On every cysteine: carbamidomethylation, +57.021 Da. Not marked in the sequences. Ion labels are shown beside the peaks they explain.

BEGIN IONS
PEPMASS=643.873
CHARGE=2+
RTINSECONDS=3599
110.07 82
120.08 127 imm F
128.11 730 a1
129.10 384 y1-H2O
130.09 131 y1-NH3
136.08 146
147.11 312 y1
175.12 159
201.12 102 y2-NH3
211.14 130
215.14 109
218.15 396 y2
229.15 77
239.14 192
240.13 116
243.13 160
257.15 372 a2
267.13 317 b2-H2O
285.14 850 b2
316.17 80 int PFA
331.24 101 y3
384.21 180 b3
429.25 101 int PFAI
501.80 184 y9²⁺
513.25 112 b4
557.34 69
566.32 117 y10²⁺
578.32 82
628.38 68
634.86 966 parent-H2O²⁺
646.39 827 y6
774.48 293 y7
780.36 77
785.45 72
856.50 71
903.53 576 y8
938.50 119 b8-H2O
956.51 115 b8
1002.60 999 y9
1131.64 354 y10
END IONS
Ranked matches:
- (+42.01)-IEVEKPFAIAK [very high]
Theoretical neutral mass: 1285.7282 Da; Share of listed intensity explained: 85%; Backbone bonds with an ion: 8 of 10; Source protein: Peptidyl-prolyl cis-trans isomerase B (PPIB, P23284); Organism: Homo sapiens; Measured neutral mass: 1285.731 Da; Order taken from the database: P6-A8

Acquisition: Material from Homo sapiens was analysed. The sample was digested using trypsin. Which fragmentation method? HCD.